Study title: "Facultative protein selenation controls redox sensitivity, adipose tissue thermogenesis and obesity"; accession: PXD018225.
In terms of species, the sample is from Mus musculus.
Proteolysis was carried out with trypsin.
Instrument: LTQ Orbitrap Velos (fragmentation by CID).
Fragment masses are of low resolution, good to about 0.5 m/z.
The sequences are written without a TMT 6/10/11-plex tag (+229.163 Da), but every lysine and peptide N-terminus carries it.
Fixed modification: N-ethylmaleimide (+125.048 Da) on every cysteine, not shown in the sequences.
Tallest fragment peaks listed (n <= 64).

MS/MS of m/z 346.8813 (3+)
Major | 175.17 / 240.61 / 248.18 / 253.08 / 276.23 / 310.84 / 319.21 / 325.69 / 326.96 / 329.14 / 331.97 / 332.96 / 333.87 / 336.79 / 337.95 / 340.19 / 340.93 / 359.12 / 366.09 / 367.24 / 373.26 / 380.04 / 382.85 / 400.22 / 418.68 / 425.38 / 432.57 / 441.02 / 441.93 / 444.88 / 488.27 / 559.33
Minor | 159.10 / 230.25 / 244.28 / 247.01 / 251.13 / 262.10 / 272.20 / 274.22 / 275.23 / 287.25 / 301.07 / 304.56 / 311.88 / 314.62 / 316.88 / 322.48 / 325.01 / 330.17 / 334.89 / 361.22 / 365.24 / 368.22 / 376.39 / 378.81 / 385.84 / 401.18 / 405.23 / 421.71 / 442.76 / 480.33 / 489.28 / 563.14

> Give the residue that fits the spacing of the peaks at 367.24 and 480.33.
Taking the difference yields 113.09, in agreement with leucine or isoleucine (L/I), residue mass 113.08.

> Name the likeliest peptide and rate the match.
1. HIADVVR | 99%

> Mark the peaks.
y1 at 175.17 | y2 at 274.22 | b3(2+) at 276.23 | b4(2+) at 333.87 | y6(2+) at 336.79 | b1 at 367.24 | b1+i at 368.22 | y3 at 373.26 | b6(2+) at 432.57 | b2 at 480.33 | y4 at 488.27 | y4+i at 489.28 | y5 at 559.33